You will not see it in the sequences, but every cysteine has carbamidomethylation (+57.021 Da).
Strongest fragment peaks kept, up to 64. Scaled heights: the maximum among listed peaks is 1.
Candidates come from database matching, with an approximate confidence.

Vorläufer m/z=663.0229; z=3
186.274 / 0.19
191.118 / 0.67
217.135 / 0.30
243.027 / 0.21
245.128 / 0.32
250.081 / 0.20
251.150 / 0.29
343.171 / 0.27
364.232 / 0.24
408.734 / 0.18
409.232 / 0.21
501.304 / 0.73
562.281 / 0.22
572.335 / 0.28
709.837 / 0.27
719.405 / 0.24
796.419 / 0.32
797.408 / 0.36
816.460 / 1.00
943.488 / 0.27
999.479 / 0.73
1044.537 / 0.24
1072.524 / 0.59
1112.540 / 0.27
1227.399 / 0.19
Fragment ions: none made
Proposed sequence: no reliable match
Neutral mass: 1986.047 Da

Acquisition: Sample species: Homo sapiens. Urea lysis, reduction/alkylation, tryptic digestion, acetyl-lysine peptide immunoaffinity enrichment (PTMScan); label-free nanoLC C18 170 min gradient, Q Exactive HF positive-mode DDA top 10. The protease used was trypsin. The instrument in this experiment was Q Exactive HF.